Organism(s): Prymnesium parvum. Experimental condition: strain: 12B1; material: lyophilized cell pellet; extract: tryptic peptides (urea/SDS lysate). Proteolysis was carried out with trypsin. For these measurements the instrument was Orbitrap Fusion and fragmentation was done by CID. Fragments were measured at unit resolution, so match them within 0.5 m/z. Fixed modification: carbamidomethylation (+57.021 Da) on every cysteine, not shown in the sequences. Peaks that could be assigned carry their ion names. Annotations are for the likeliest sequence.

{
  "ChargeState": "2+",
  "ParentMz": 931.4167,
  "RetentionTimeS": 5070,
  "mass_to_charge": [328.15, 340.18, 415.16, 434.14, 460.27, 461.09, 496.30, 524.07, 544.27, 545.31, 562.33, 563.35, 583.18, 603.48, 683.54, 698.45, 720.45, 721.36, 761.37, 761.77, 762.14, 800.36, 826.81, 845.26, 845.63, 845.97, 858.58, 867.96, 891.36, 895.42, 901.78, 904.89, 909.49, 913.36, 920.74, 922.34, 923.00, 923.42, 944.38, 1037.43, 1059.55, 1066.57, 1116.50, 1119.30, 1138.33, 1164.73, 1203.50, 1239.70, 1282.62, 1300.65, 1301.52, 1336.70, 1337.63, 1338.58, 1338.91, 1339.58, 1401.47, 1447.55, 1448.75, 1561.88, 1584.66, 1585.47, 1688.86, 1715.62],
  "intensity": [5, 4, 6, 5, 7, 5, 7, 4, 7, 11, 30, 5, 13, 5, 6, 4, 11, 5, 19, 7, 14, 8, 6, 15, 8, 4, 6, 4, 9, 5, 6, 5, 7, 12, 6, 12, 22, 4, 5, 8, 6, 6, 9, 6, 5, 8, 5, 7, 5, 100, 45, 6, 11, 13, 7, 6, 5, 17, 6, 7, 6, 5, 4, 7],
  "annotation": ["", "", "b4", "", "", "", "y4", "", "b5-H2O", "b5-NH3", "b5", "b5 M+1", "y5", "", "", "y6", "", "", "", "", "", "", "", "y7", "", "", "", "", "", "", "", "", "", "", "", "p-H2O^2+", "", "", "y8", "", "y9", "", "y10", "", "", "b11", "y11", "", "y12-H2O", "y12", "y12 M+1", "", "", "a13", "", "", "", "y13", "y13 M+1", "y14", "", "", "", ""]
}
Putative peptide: TAQNFPSGDVFDSSYAR, near certain, 99%
Formula: C81H116N22O29; Monoisotopic mass: 1860.8279 Da; Mass error: -4.8 ppm; Bonds covered: 11 of 16; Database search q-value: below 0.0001